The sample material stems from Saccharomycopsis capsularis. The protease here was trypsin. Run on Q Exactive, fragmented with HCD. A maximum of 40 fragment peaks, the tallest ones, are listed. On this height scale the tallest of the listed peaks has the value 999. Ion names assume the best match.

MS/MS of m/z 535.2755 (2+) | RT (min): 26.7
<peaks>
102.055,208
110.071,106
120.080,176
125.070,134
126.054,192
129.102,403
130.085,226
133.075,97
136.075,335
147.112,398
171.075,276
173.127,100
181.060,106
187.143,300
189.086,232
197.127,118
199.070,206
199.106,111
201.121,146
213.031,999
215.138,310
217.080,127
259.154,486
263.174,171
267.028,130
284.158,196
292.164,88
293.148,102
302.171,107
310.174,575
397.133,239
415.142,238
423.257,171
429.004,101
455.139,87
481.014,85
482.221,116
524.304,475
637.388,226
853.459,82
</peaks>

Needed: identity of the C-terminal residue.
Lysine [K].

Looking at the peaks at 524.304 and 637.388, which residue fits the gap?
A gap of 113.084 fits leucine or isoleucine (L/I), residue mass 113.084.

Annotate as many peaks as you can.
mz,ion
147.11,y1 +K
310.17,y2 +Y
423.26,y3 +L
524.30,y4 +T
637.39,y5 +I
853.46,y7 +DT
217.08,b2 +ES
129.10,y1-H2O
130.09,y1-NH3
292.16,y2-H2O
293.15,y2-NH3
199.07,b2-H2O
415.14,b4-H2O
102.06,a1
189.09,a2
187.14,TI-CO internal
197.13,TI-H2O internal
215.14,TI internal
136.08,immonium Y

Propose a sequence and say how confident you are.
ESDTITLYK
ID confidence: very strong
Close rivals: none

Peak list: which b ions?
b2.